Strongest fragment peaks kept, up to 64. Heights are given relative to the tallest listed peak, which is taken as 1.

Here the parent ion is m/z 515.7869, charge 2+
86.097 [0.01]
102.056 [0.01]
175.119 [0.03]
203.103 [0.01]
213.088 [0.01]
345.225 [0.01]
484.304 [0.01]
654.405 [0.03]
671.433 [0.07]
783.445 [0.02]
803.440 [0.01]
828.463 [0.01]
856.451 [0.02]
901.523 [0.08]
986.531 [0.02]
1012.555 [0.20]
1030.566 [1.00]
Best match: ETEGIRGLR, 0.99
Bonds covered: 4 of 8 | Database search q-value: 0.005 | Source protein: DNA replication licensing factor MCM6 (MCM6, Q14566) | Location: 277-285 | Taxon: Homo sapiens | Order taken from the database: T2-E3, G4-R6, G7-L8
What each peak is: 175.119 y1 +R | 345.225 y3 +GL | 671.433 y6 +GIR | 901.523 y8 +TE | 856.451 b8 | 484.304 y4-NH3 | 654.405 y6-NH3 | 783.445 y7-NH3 | 213.088 b2-H2O | 102.056 a1 | 203.103 a2 | 828.463 a8 | 1030.566 prec | 86.097 Imm-L/I

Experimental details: The sample comes from Homo sapiens. Experimental condition: extract: MHC class I immunoprecipitated peptides. The spectra come from peptides that were not subjected to protease digestion. These spectra were measured on orbitrap.